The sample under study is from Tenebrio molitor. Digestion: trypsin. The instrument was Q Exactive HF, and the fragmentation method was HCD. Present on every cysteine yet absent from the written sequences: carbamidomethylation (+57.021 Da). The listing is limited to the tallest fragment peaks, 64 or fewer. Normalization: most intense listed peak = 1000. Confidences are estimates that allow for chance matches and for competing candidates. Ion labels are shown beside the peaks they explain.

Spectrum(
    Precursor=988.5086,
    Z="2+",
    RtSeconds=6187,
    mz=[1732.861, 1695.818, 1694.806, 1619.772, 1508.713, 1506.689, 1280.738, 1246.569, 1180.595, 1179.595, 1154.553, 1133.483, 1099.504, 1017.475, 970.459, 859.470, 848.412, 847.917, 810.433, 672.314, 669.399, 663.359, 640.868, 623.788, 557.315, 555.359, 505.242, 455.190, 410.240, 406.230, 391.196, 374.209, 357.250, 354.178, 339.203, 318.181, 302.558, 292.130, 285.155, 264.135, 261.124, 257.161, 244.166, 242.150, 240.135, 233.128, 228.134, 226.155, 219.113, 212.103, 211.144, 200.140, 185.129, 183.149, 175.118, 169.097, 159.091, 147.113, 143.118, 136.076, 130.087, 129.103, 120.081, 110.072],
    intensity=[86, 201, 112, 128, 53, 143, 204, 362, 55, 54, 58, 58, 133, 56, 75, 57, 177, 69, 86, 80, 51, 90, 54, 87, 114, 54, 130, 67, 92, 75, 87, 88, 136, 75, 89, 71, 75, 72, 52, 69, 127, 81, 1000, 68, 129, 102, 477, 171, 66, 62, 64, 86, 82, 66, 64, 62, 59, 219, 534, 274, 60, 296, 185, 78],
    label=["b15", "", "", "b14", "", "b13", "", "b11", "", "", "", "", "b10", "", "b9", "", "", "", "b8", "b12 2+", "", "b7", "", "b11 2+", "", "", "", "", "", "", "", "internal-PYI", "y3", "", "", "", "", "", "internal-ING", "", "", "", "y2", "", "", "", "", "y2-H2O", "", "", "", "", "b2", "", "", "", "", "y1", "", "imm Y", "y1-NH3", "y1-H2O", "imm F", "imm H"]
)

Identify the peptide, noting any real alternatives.
IAINGGHFCEFPYIIPK
Confidence in the match: confident
Other contenders: nothing close

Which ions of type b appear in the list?
b2, b7, b8, b9, b10, b11, b12, b13, b14 and b15.

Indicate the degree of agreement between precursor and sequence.
Using the theoretical m/z of 988.5086, one obtains an error of 0.0 ppm.

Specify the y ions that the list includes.
y1, y2 and y3.